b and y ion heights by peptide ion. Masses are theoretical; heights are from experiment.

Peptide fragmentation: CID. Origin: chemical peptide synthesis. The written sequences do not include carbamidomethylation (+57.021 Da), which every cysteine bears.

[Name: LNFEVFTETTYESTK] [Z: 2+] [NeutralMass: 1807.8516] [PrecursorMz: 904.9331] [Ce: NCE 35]
   peak_mz  Abundance        Ion
--------------------------------
  335.1925          6         y3
  375.2027          4         b3
  415.2005          1      y7^2+
  464.2351          8         y4
  504.2453          6         b4
  530.2457          1      y9^2+
  603.3137         18         b5
  627.2985         15         y5
  653.3141          1     y11^2+
  728.3461         15         y6
  750.3821         12         b6
  791.3696          9     y13^2+
  829.3938         31         y7
  848.3911          2     y14^2+
  851.4298          7         b7
  958.4364         27         y8
  980.4724         10         b8
 1059.4840         51         y9
 1081.5200          5         b9
 1182.5677          4        b10
 1206.5525        100        y10
 1305.6208         30        y11
 1345.6311          3        b11
 1434.6635         12        y12
 1474.6737          9        b12
 1561.7057          2        b13
 1581.7319         10        y13
 1662.7534          1        b14
 1695.7748          1        y14
//

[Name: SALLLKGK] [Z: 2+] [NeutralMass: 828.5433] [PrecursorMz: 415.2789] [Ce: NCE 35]
   peak_mz  Abundance        Ion
--------------------------------
  147.1128          1         y1
  159.0764         29         b2
  204.1343         10         y2
  223.1603          1      y4^2+
  272.1605         55         b3
  279.7023          2      y5^2+
  332.2292         21         y3
  336.2444         99      y6^2+
  342.2262          1      b7^2+
  371.7629         17      y7^2+
  385.2445         23         b4
  445.3133         90         y4
  498.3286         10         b5
  558.3973        100         y5
  626.4236          2         b6
  671.4814         82         y6
  683.4450          4         b7
  742.5186          1         y7
//

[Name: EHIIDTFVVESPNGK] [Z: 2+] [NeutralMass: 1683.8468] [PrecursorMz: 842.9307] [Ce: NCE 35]
   peak_mz  Abundance        Ion
--------------------------------
  267.1088         20         b2
  318.1772          2         y3
  380.1928         63         b3
  415.2243         20      y8^2+
  415.2299         20         y4
  493.2769         15         b4
  502.2620         87         y5
  539.2824          3     y10^2+
  592.3033         27     b10^2+
  596.7958          5     y11^2+
  608.3038         15         b5
  631.3046         75         y6
  635.8193          9     b11^2+
  653.3379          5     y12^2+
  684.3457          2     b12^2+
  709.3515         13         b6
  730.3730         89         y7
  741.3672          2     b13^2+
  769.8779          6     b14^2+
  778.4094         27     y14^2+
  829.4414         69         y8
  856.4199         25         b7
  955.4883         37         b8
  976.5098         45         y9
 1054.5568         37         b9
 1077.5575         47        y10
 1183.5994         62        b10
 1192.5845        100        y11
 1270.6313         20        b11
 1305.6685         79        y12
 1418.7526         47        y13
 1538.7485         15        b14
 1555.8115          3        y14
//

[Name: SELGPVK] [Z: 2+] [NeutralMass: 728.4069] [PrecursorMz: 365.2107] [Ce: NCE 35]
   peak_mz  Abundance        Ion
--------------------------------
  147.1128          3         y1
  217.0819         53         b2
  246.1812          1         y2
  257.1734          1      y5^2+
  321.6947          1      y6^2+
  330.1660         10         b3
  343.2340          3         y3
  387.1874          1         b4
  400.2554         25         y4
  484.2402          1         b5
  513.3395        100         y5
  583.3086          4         b6
  642.3821          1         y6
//

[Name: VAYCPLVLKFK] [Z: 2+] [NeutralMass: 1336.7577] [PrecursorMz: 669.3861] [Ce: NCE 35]
   peak_mz  Abundance        Ion
--------------------------------
  294.1812          6         y2
  334.1761          6         b3
  374.2600          1      y6^2+
  422.2762          7         y3
  494.2068         10         b4
  502.8017         12      y8^2+
  535.3602         13         y4
  584.3334         80      y9^2+
  591.2595          1         b5
  596.3334          2     b10^2+
  619.8519         30     y10^2+
  634.4286          7         y5
  704.3436          5         b6
  747.5127          3         y6
  803.4120          7         b7
  844.5655        100         y7
  916.4961          7         b8
 1004.5961         26         y8
 1044.5911          2         b9
 1167.6594         15         y9
 1191.6594          5        b10
 1238.6965          1        y10
//

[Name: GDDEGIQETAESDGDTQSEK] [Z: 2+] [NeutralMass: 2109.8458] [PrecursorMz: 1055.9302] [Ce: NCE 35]
   peak_mz  Abundance        Ion
--------------------------------
  363.1874         11         y3
  417.1252          2         b4
  474.1467          4         b5
  491.2460          4         y4
  548.2255          1     y10^2+
  587.2308         14         b6
  592.2937         23         y5
  634.2679          1     y12^2+
  707.3206          6         y6
  715.2893         11         b7
  762.8184          3     y14^2+
  764.3421         41         y7
  819.3605          1     y15^2+
  844.3319         20         b8
  847.8712          5     y16^2+
  879.3690         32         y8
  912.3925         12     y17^2+
  945.3796         18         b9
  966.4011        100         y9
  969.9060          9     y18^2+
 1016.4167         18        b10
 1027.4194          1     y19^2+
 1095.4436         65        y10
 1145.4594         28        b11
 1166.4807         70        y11
 1232.4913         12        b12
 1267.5284         85        y12
 1347.5183         17        b13
 1396.5710         60        y13
 1404.5398          2        b14
 1519.5667         12        b15
 1524.6296         56        y14
 1620.6144          3        b16
 1637.7136          3        y15
 1694.7351          8        y16
 1748.6730          8        b17
 1823.7777          1        y17
 1835.7050          2        b18
 1938.8047          1        y18
 1964.7476          4        b19
//

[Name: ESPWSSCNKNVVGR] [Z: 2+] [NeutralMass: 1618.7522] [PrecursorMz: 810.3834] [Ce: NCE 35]
   peak_mz  Abundance        Ion
--------------------------------
  232.1404          1         y2
  314.1347          1         b3
  331.2088          4         y3
  430.2773          3         y4
  500.2140          1         b4
  517.2640          1      y9^2+
  538.7269          1      b9^2+
  544.3202         10         y5
  560.7800          7     y10^2+
  587.2460          1         b5
  595.7484          1     b10^2+
  645.2826          1     b11^2+
  653.8197          2     y11^2+
  672.4152          4         y6
  674.2780          1         b6
  694.8168          2     b12^2+
  702.3461        100     y12^2+
  723.3275          1     b13^2+
  745.8621         18     y13^2+
  786.4581          6         y7
  834.3087          1         b7
  946.4887          8         y8
  948.3516          1         b8
 1033.5208         16         y9
 1076.4465          1         b9
 1120.5527         18        y10
 1190.4895          1        b10
 1289.5579          4        b11
 1306.6321          3        y11
 1388.6263          2        b12
 1403.6848          2        y12
 1445.6478          1        b13
 1490.7169          1        y13
//

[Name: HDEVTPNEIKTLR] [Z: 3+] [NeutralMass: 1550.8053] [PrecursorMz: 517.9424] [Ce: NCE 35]
   peak_mz  Abundance        Ion
--------------------------------
  175.1190         10         y1
  191.5715          1      b3^2+
  195.1290          1      y3^2+
  241.1057          1      b4^2+
  253.0931         30         b2
  259.1765          3      y4^2+
  288.2030          7         y2
  291.6295          1      b5^2+
  315.7185         23      y5^2+
  380.2398          1      y6^2+
  382.1357          8         b3
  389.2507         48         y3
  437.2613          5      y7^2+
  461.6987         10      b8^2+
  481.2041         21         b4
  485.7876         50      y8^2+
  517.3456          1         y4
  518.2407          1      b9^2+
  536.3115         22      y9^2+
  582.2518         38         b5
  582.2882         38     b10^2+
  585.8457         20     y10^2+
  630.4297         28         y5
  632.8120          5     b11^2+
  650.3670         70     y11^2+
  679.3046          2         b6
  707.8804        100     y12^2+
  759.4723         12         y6
  793.3475          9         b7
  873.5153          5         y7
  922.3901         27         b8
  970.5680         22         y8
 1035.4741          7         b9
 1071.6157          5         y9
 1163.5691          1        b10
 1170.6841          1        y10
//

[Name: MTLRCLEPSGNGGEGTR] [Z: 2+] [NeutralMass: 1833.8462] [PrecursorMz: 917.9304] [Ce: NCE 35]
   peak_mz  Abundance        Ion
--------------------------------
  276.1666          1         y2
  333.1881         11         y3
  346.1795          1         b3
  374.1726          1      y8^2+
  462.2307          2         y4
  466.2150          1     y10^2+
  501.2490          2      b8^2+
  502.2806         10         b4
  519.2521          2         y5
  573.2758          1     b10^2+
  576.2736          5         y6
  587.2784          1     y12^2+
  630.2972          1     b11^2+
  662.3113          5         b5
  667.2937          2     y13^2+
  687.3187          1     b13^2+
  690.3165          4         y7
  745.3442          5     y14^2+
  747.3380         12         y8
  775.3953         11         b6
  780.3507          1     b15^2+
  801.8863          4     y15^2+
  830.8745          3     b16^2+
  834.3701          5         y9
  852.4101          5     y16^2+
  904.4379         81         b7
  931.4228        100        y10
 1001.4907          2         b8
 1060.4653         16        y11
 1088.5227          5         b9
 1145.5442          5        b10
 1173.5494         10        y12
 1259.5872          7        b11
 1316.6085          6        b12
 1333.5801         18        y13
 1373.6300          4        b13
 1489.6813          1        y14
 1502.6726         24        b14
 1559.6941          2        b15
 1660.7418          5        b16
//

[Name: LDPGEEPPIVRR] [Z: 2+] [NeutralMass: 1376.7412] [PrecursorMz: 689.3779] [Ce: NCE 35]
   peak_mz  Abundance        Ion
--------------------------------
  229.1183          1         b2
  326.1711          1         b3
  331.2201          1         y2
  369.2427          2      y6^2+
  383.1925          1         b4
  430.2885          1         y3
  433.7640          1      y7^2+
  498.2853          1      y8^2+
  512.2351          1         b5
  526.7960          1      y9^2+
  543.3726          1         y4
  575.3224        100     y10^2+
  602.3220          1     b11^2+
  640.4253          1         y5
  641.2777          1         b6
  737.4781          3         y6
  738.3304          1         b7
  866.5207          1         y7
  948.4673          1         b9
 1047.5356          1        b10
 1052.5847          1         y9
 1149.6375          1        y10
 1203.6368          1        b11
//

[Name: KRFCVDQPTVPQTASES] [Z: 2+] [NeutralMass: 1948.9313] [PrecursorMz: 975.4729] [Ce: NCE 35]
   peak_mz  Abundance        Ion
--------------------------------
  285.2033          1         b2
  322.1245          1         y3
  393.1616          1         y4
  432.2718          1         b3
  494.2093          3         y5
  516.2582          1      b8^2+
  566.7820          1      b9^2+
  592.3024          1         b4
  616.3162          1     b10^2+
  622.2679          1         y6
  691.3708          3         b5
  719.3206         83         y7
  728.8719          2     b12^2+
  779.3958          3     b13^2+
  806.3978         61         b6
  814.9143         11     b14^2+
  818.3890          4         y8
  858.4303          6     b15^2+
  911.4254          3     y16^2+
  919.4367          1         y9
  922.9516         25     b16^2+
  934.4564         24         b7
 1016.4895         14        y10
 1031.5092          1         b8
 1132.5568          3         b9
 1144.5481         19        y11
 1231.6252        100        b10
 1259.5750          1        y12
 1328.6780          1        b11
 1358.6434          1        y13
 1456.7366          2        b12
 1518.6741          1        y14
 1557.7842          1        b13
 1628.8213          1        b14
 1665.7424          1        y15
 1821.8436          1        y16
//

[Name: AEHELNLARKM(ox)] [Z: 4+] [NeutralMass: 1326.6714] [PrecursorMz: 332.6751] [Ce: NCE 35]
   peak_mz  Abundance        Ion
--------------------------------
  150.7546          1      y3^3+
  166.0532          4         y1
  169.5766          3      b3^2+
  174.4337          1      y4^3+
  201.0870          4         b2
  212.1283          1      y5^3+
  225.6283          2      y3^2+
  234.0979          2      b4^2+
  250.1427          1      y6^3+
  261.1469          9      y4^2+
  287.8373          2      y7^3+
  290.6399          5      b5^2+
  294.1482          2         y2
  317.6889         39      y5^2+
  338.1459          3         b3
  347.6614          4      b6^2+
  374.7104         54      y6^2+
  376.5378         63      y9^3+
  404.2034          1      b7^2+
  419.5520        100     y10^3+
  431.2524         15      y7^2+
  439.7220          1      b8^2+
  450.2493          3         y3
  467.1885          4         b4
  495.7737         23      y8^2+
  517.7725          1      b9^2+
  521.2864          5         y4
  564.3032          1      y9^2+
  580.2725          2         b5
  581.8200          1     b10^2+
  634.3705          1         y5
  694.3155          1         b6
//